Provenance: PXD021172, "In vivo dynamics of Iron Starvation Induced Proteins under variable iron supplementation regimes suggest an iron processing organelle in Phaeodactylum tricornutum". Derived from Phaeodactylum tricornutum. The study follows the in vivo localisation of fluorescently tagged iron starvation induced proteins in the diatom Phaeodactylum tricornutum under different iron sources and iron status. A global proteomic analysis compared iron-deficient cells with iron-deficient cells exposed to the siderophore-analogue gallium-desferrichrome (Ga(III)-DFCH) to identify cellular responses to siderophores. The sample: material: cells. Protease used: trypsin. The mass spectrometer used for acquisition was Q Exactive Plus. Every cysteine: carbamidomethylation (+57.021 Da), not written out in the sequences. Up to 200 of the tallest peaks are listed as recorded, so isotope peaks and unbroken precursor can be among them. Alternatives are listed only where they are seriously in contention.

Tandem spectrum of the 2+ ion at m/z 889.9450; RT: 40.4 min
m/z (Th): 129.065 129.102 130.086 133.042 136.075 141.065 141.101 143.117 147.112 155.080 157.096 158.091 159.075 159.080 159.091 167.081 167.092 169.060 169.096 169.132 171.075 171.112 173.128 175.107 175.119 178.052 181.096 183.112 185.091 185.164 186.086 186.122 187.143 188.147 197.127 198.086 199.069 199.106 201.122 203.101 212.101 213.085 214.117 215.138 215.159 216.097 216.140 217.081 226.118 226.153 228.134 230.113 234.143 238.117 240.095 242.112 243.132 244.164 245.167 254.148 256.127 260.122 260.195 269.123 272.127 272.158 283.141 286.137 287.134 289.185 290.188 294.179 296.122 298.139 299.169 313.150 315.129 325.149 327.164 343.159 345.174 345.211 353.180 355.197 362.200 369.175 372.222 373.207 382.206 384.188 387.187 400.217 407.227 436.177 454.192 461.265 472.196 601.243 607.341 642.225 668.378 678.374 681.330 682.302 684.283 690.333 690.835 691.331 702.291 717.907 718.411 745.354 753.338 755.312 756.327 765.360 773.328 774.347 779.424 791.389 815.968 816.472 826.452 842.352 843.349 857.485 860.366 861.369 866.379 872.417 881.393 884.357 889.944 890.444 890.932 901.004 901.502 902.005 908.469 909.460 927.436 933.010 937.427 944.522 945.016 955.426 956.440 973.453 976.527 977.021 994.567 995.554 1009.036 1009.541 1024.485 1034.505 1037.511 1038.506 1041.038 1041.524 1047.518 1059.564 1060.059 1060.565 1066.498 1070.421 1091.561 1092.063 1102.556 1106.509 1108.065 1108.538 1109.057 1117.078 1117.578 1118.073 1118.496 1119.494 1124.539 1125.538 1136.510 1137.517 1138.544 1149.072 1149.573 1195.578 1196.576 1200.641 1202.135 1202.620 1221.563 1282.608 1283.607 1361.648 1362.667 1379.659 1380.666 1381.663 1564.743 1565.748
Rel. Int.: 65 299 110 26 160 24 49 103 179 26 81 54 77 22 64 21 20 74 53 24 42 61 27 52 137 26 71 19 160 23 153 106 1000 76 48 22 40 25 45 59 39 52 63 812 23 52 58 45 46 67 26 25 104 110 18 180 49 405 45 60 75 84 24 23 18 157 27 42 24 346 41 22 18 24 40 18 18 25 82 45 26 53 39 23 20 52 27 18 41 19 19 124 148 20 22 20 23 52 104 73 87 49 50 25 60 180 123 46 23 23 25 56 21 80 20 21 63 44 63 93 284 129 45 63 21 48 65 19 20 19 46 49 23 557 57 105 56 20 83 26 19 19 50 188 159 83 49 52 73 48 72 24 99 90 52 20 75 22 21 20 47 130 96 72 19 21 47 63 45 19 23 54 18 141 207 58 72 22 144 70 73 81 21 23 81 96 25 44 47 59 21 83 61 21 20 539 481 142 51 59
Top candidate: TLGQPSASEETASLYPK (confident)
PTMs: none | Monoisotopic mass: 1777.8734 Da | Share of listed intensity explained: 52% | Protein's organism: Phaeodactylum tricornutum | Precursor neutral mass: 1777.875 Da | Residues the ladder does not order: T1-L2, S13-L14
Peaks accounted for: 129.10 y1-H2O | 130.09 y1-NH3 | 136.08 imm(Y) | 141.07 int. SA-H2O | 143.12 int. LG-CO | 147.11 y1 | 157.10 int. PS-CO | 158.09 int. GQ-CO | 159.08 int. SA | 167.08 int. PS-H2O | 171.11 int. LG | 173.13 int. SL-CO | 183.11 int. SL-H2O | 185.09 int. PS | 186.09 int. GQ | 187.14 a2 | 188.15 a2 M+1 | 197.13 b2-H2O | 199.07 int. SE-H2O | 201.12 int. SL | 215.14 b2 | 216.14 b2 M+1 | 217.08 int. SE | 226.12 int. QP | 226.15 y2-H2O | 238.12 int. PSA-H2O | 242.11 int. TAS-H2O | 244.16 y2 | 245.17 y2 M+1 | 254.15 b3-H2O | 256.13 int. PSA | 260.12 int. TAS | 272.16 b3 | 299.17 int. LGQ | 313.15 int. QPS | 343.16 int. PSAS | 372.22 a4 | 373.21 int. TASL | 382.21 b4-H2O | 384.19 int. QPSA | 400.22 b4 | 407.23 y3 | 601.24 int. PSASEE | 607.34 y5 | 678.37 y6 | 681.33 y13-H2O++ | 690.33 y13++ | 690.84 y13++ M+1 | 691.33 y13++ M+2 | 745.35 y14-H2O++ | 779.42 y7 | 889.94 p++ | 908.47 y8 | 1037.51 y9 | 1038.51 y9 M+1 | 1124.54 y10 | 1125.54 y10 M+1 | 1195.58 y11 | 1196.58 y11 M+1 | 1282.61 y12 | 1283.61 y12 M+1 | 1361.65 y13-H2O | 1379.66 y13 | 1380.67 y13 M+1 | 1381.66 y13 M+2 | 1564.74 y15 | 1565.75 y15 M+1